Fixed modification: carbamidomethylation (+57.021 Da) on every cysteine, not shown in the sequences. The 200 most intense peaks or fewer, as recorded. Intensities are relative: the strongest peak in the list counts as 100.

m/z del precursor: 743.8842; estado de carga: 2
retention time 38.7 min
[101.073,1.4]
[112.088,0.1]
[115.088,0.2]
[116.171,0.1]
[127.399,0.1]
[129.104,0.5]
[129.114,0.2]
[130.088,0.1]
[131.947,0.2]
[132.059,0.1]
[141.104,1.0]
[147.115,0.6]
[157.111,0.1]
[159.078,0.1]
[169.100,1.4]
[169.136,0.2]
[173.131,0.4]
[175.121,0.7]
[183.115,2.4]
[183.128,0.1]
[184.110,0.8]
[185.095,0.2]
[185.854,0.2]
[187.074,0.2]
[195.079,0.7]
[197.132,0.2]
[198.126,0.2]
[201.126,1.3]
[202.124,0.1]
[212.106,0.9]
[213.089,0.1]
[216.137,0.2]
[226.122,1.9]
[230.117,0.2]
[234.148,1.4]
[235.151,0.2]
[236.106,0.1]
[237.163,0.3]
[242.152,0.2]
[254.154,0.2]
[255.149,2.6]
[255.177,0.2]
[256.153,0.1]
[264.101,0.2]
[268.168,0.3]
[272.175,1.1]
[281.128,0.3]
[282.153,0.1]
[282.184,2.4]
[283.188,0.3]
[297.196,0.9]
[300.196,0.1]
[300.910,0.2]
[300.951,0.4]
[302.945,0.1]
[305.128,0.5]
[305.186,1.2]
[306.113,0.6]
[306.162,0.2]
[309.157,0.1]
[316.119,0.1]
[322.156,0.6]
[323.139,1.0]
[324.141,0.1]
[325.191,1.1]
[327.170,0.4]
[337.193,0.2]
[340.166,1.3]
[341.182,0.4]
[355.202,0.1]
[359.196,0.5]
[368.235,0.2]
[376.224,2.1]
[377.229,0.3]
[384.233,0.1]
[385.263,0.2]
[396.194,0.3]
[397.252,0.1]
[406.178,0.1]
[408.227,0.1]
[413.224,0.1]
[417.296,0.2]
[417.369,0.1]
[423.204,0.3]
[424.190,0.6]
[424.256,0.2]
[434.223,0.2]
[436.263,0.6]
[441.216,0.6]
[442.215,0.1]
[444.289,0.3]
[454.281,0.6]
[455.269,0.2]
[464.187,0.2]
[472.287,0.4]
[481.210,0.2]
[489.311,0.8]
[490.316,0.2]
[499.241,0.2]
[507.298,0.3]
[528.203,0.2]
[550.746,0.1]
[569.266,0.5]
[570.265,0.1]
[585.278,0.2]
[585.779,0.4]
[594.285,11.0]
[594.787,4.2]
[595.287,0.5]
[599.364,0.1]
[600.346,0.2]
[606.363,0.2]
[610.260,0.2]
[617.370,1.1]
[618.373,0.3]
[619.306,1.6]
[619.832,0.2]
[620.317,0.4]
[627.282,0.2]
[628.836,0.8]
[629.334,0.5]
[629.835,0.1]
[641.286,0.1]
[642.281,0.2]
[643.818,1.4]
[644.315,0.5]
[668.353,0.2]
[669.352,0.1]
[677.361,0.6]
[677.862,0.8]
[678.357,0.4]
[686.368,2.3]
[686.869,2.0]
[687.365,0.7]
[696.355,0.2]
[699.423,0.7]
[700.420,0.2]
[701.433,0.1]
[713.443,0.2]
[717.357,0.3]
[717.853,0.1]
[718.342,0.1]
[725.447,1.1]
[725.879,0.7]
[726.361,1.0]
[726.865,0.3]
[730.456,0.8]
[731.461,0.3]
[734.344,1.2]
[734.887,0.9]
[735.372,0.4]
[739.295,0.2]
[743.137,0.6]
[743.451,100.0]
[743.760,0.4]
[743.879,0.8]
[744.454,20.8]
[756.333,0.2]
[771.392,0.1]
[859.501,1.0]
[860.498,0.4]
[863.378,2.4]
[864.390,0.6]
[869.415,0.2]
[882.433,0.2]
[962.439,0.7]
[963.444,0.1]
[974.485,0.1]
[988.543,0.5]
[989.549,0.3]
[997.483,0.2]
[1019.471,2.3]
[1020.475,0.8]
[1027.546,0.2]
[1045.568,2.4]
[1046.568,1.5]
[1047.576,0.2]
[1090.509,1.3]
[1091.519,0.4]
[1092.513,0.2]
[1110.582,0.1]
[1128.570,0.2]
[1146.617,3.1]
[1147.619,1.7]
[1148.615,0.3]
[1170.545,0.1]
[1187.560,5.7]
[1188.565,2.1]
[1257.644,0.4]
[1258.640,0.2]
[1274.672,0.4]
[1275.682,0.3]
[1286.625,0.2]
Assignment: VTVPAGVEDGQQMR
Confidence: highly likely, 90%
Not ruled out: nothing close
Molecular formula: C61H103N19O22S
Theoretical neutral mass: 1485.7246 Da
Precursor error: +19.7 ppm
Intensity explained: 21%
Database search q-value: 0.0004
Observed mass: 1485.754 Da
Residues whose order the peaks leave open: V1-T2, E8-D9, G10-Q11
Assigned peaks:
Q immonium: 101.073
R-NH3 immonium: 112.088
R immonium: 129.114
y1-H2O: 157.111
a2: 173.131
y1: 175.121
b2-H2O: 183.115
b2: 201.126
internal PAG: 226.122
internal VPA: 268.168
b3-H2O: 282.184
b3-H2O M+1: 283.188
b3: 300.196
y2: 306.162
internal VPAG: 325.191
b4: 397.252
y3: 434.223
b6-H2O: 507.298
internal PAGVED: 569.266
internal PAGVED M+1: 570.265
y11-H2O^2+: 585.278
y11^2+: 594.285
y11^2+ M+1: 594.787
y11^2+ M+2: 595.287
b7-H2O: 606.363
y5: 619.306
y12^2+: 643.818
y12^2+ M+1: 644.315
parent-NH3^2+: 735.372
parent^2+: 743.879
y7: 863.378
y8: 962.439
y8 M+1: 963.444
y9: 1019.471
y9 M+1: 1020.475
y10: 1090.509
y10 M+1: 1091.519
y10 M+2: 1092.513
y11-NH3: 1170.545
y11: 1187.560
y11 M+1: 1188.565
y12: 1286.625

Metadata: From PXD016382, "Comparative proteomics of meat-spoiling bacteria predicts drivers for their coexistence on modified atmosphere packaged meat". Protease for the digest: trypsin. Instrument: Q Exactive HF-X; fragmentation: HCD.